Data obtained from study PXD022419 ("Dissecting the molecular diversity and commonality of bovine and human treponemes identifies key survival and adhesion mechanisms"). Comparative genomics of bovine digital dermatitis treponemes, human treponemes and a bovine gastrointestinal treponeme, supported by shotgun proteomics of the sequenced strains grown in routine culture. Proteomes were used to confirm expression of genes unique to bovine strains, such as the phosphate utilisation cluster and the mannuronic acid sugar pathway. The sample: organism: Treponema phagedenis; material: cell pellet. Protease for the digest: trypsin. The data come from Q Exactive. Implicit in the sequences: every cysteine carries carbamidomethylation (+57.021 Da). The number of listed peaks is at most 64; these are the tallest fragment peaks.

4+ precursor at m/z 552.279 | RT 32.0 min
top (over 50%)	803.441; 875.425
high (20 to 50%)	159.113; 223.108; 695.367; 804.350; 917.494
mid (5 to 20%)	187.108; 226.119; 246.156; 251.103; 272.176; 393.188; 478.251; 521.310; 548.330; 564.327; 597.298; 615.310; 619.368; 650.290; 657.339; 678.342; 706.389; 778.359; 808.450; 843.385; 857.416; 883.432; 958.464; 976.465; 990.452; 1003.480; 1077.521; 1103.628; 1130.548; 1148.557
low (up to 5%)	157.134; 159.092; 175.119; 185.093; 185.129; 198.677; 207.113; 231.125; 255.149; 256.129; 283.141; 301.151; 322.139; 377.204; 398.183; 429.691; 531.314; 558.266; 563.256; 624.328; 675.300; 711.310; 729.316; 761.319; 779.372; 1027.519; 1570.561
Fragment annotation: y3 +TEK (377.204) | y4 +T (478.251) | y5 +H (615.310) | y7 +PY (875.425) | y8 +T (976.465) | y9 +T (1077.521) | y10 +A (1148.557) | y15 2+ (857.416) | b5 (624.328) | b6 +A (695.367) | b7 +I (808.450) | y5-H2O (597.298) | y8-H2O (958.464) | y10-H2O (1130.548) | b6-NH3 (678.342) | b12-H2O 2+ (657.339) | int. SYA (322.139) | int. PYH (398.183) | int. PYHTTE (729.316)
Proposed sequence: KHVQMAISYATTPYHTTEK (confidence 0.99)
Mods: none | Formula: C98H152N26O30S | Backbone bonds with an ion: 11 of 18 | Measured neutral mass: 2205.087 Da | Stretches of unproven order: K1-Q4, S8-Y9, P13-Y14, T17-K19